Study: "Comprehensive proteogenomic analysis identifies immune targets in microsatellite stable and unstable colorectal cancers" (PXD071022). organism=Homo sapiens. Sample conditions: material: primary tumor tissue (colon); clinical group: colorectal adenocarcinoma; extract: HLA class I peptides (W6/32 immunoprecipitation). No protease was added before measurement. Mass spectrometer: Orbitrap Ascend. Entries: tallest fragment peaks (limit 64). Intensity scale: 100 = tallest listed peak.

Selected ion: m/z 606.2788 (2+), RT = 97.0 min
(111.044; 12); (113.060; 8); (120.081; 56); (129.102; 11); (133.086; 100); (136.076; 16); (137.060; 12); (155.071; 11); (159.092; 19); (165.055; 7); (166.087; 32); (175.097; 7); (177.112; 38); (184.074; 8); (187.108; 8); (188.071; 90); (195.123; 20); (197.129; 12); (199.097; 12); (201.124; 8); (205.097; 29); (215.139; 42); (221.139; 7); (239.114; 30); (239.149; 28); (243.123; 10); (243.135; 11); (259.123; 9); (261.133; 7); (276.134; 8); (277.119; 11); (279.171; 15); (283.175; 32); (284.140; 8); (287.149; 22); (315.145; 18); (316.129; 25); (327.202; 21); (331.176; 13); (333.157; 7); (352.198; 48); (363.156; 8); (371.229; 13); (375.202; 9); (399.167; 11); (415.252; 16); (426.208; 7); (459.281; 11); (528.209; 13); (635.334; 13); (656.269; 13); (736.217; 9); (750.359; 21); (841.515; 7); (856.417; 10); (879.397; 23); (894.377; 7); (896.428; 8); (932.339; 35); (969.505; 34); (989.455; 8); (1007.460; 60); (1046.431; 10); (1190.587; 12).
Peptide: THLPWDEQW
Estimated confidence: very high, 99%
Not ruled out: nothing close
Mods: none | Calculated mass: 1210.5407 Da | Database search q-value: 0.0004 | Source protein: Leucine--tRNA ligase, cytoplasmic (LARS1, Q9P2J5) | Protein positions: 581-589 | Protein's organism: Homo sapiens | Precursor neutral mass: 1210.543 Da
Peak labels:
mz,ion
1007.460,b8
352.198,b3
239.114,b2
205.097,y1
316.129,y2-NH3
879.397,b7
750.359,b6
159.092,imm(W)
315.145,y2-H2O
528.209,internal PWDE
656.269,internal PWDEQ
635.334,b5
399.167,internal PWD
989.455,b8-H2O
333.157,y2